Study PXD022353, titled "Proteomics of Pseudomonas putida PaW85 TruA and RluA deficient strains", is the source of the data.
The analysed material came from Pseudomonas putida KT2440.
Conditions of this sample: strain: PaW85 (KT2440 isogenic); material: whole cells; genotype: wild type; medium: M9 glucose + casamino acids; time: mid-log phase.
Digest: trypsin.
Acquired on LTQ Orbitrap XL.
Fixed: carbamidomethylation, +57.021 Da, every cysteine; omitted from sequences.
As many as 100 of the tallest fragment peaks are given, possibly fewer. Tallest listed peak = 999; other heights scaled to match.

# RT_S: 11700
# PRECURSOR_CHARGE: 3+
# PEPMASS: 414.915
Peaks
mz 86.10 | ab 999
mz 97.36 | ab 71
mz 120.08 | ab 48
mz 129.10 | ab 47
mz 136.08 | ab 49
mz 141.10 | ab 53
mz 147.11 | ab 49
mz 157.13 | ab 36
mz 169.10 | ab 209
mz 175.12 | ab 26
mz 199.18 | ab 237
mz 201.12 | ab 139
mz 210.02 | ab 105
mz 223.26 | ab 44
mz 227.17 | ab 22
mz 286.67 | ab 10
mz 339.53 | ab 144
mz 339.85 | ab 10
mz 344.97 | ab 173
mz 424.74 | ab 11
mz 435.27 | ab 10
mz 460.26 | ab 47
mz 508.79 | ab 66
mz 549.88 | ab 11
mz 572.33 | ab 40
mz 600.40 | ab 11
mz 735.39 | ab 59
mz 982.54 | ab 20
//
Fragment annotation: 86.10 [Imm-L/I], 120.08 [Imm-F], 136.08 [Imm-Y], 141.10 [int(PA-CO)], 169.10 [int(PA)], 175.12 [y1], 199.18 [a2], 227.17 [b2], 286.67 [y4++], 339.53 [y8+++], 424.74 [y6++], 435.27 [y3], 460.26 [y7++], 508.79 [y8++], 572.33 [y4], 735.39 [y5]
Putative peptide: LLPALYHLFR, probability 99%
Calculated monoisotopic mass: 1241.7285 Da | Intensity explained: 74% | Backbone bonds with an ion: 7 of 9 | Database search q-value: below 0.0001 | Protein: Glucose-6-phosphate 1-dehydrogenase (zwf, Q88C32) | Residues: 26-35 | Measured neutral mass: 1241.723 Da